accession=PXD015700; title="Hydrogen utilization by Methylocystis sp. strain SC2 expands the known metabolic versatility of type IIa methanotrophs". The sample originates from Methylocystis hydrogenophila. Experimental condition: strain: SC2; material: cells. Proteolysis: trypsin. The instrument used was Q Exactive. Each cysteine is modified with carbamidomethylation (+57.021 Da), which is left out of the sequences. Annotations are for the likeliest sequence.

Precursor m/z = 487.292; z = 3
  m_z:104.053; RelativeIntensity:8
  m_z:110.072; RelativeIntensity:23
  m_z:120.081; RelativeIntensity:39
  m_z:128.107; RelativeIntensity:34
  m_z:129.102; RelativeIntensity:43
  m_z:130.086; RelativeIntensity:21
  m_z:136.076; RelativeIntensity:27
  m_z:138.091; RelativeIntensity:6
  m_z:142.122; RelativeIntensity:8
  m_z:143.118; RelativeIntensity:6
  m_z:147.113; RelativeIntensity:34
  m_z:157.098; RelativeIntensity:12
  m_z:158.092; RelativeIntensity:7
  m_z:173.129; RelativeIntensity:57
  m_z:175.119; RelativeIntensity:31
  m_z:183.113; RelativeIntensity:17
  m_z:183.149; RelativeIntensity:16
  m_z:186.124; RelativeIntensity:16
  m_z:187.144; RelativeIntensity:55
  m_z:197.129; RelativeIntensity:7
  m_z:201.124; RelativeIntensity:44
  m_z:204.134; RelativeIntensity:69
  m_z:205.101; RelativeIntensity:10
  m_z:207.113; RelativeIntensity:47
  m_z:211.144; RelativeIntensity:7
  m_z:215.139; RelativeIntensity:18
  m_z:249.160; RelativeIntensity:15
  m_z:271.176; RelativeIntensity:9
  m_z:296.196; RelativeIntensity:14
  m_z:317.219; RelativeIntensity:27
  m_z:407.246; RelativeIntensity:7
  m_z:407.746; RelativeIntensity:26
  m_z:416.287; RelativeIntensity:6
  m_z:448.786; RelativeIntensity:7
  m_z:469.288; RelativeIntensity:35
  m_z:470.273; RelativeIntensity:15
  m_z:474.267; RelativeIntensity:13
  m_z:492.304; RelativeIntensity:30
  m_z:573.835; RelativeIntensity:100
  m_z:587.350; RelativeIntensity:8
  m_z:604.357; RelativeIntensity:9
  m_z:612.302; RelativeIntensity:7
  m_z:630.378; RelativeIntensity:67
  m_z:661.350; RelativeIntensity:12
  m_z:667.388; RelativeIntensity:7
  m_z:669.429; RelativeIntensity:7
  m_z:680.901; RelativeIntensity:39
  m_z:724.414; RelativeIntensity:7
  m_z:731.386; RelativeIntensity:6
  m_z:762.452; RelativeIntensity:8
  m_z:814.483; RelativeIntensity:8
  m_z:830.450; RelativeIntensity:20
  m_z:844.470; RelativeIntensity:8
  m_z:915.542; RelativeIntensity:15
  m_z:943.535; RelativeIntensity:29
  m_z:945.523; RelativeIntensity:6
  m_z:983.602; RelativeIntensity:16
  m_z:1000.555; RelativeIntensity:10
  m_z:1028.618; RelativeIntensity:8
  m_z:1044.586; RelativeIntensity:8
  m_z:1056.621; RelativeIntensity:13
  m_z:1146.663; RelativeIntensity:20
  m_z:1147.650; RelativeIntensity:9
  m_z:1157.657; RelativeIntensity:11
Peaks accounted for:
m/z 573.84: y_11^2
m/z 204.13: y_2
m/z 630.38: y_12^2
m/z 173.13: a_2
m/z 187.14: internal TI-CO
m/z 201.12: b_2
m/z 129.10: y_1-H2O
m/z 680.90: y_13^2
m/z 147.11: y_1
m/z 492.30: y_10^2
m/z 317.22: y_3
m/z 136.08: Imm-Y
m/z 130.09: y_1-NH3
m/z 1146.66: y_11
m/z 215.14: internal TI
m/z 183.11: b_2-H2O
m/z 186.12: y_2-H2O
m/z 983.60: y_10
m/z 296.20: b_3-H2O
m/z 157.10: internal GV
m/z 1044.59: b_10
m/z 197.13: internal TI-H2O
m/z 448.79: y_9^2
m/z 669.43: y_7
m/z 945.52: b_9
m/z 416.29: y_4
Best hit: VTIYSARPGVVIGK
Chance of being right: 99%
Modified residues: none; Formula: C67H114N18O18; Protein match: Small ribosomal subunit protein uS3 (rpsC, A0A3G8M865); Position in protein: 66-79; Observed mass: 1458.854 Da